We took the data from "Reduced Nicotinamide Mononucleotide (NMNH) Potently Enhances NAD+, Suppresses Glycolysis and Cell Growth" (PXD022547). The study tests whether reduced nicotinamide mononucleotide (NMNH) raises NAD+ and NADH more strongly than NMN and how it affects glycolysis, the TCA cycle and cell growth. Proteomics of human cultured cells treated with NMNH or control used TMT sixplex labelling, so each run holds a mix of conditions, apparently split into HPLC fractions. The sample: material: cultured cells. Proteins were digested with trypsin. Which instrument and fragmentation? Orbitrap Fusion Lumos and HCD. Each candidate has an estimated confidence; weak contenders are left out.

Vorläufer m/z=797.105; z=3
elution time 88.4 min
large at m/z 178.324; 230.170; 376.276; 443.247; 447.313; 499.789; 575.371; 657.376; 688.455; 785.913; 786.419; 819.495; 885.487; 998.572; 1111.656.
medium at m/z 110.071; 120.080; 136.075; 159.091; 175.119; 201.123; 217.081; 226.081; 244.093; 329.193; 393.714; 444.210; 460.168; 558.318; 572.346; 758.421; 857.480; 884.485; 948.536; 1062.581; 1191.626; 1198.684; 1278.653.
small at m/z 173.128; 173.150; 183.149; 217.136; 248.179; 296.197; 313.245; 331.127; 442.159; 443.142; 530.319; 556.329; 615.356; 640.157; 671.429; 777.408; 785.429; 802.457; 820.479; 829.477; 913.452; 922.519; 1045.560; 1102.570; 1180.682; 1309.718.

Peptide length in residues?
Length: 17 residues.

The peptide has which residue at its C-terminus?
Lysine [K].

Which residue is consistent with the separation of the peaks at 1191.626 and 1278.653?
The two peaks differ by 87.027; this matches serine (S), residue mass 87.032.

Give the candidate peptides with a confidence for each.
  [+229.1629]-AQEVEVLLSENEMLQAK[+229.1629], probability 99%

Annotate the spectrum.
| m/z | ion |
|---|---|
| 173.128 | int. LS-CO |
| 201.123 | int. LS |
| 217.081 | int. SE |
| 226.081 | int. EN-H2O |
| 230.170 | intact tag |
| 244.093 | int. EN |
| 331.127 | int. SEN |
| 376.276 | y1 |
| 443.247 | int. LLSE |
| 444.210 | int. LSEN |
| 447.313 | y2 |
| 460.168 | int. SENE |
| 530.319 | a3 |
| 575.371 | y3 |
| 657.376 | b4 |
| 671.429 | y4-NH3 |
| 688.455 | y4 |
| 758.421 | a5 |
| 786.419 | b5 |
| 802.457 | y12²⁺ |
| 819.495 | y5 |
| 885.487 | b6 |
| 948.536 | y6 |
| 998.572 | b7 |
| 1045.560 | y7-NH3 |
| 1062.581 | y7 |
| 1111.656 | b8 |
| 1180.682 | b9-H2O |
| 1191.626 | y8 |
| 1198.684 | b9 |
| 1278.653 | y9 |
| 1309.718 | b10-H2O |

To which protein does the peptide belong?
GRIP1-associated protein 1 (GRIPAP1, Q4V328), residues 65 to 81.